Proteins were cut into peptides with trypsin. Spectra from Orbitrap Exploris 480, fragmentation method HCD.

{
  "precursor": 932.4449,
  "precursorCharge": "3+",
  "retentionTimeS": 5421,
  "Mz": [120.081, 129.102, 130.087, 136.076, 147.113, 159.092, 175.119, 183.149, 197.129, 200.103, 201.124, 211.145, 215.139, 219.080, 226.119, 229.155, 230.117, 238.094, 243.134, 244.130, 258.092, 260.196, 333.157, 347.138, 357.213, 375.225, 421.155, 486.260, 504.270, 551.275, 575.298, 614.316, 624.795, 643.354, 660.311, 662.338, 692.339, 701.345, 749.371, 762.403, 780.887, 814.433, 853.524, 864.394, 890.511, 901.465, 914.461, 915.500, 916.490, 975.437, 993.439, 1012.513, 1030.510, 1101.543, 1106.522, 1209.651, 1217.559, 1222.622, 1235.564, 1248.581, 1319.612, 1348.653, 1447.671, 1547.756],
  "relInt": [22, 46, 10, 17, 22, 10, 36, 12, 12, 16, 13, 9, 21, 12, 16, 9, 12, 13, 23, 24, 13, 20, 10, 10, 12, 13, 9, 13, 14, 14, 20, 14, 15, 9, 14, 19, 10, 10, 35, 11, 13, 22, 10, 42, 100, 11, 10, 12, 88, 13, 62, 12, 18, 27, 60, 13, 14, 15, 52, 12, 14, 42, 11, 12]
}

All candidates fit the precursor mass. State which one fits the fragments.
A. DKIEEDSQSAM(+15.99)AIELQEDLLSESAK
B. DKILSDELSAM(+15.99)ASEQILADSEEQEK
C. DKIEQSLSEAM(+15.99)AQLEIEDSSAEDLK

C fits best.

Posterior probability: 99%
Ions assigned: y1-H2O at 129.10 | y1-NH3 at 130.09 | y1 at 147.11 | internal AQ at 200.10 | internal SL at 201.12 | internal IE-CO at 215.14 | internal AM(+15.99) at 219.08 | b2-H2O at 226.12 | internal IE at 243.13 | b2 at 244.13 | y2 at 260.20 | internal M(+15.99)AQ at 347.14 | b3 at 357.21 | y3 at 375.23 | b4 at 486.26 | y4 at 504.27 | b10++ at 551.28 | y5 at 575.30 | b5 at 614.32 | b11++ at 624.80 | b12++ at 660.31 | y6 at 662.34 | b6 at 701.35 | y7 at 749.37 | b14++ at 780.89 | b7 at 814.43 | y8 at 864.39 | b8 at 901.47 | y9-H2O at 975.44 | y9 at 993.44 | b9 at 1030.51 | b10 at 1101.54 | y10 at 1106.52 | y11-H2O at 1217.56 | y11 at 1235.56 | b11 at 1248.58 | b12 at 1319.61 | y12 at 1348.65 | b13 at 1447.67 | y14 at 1547.76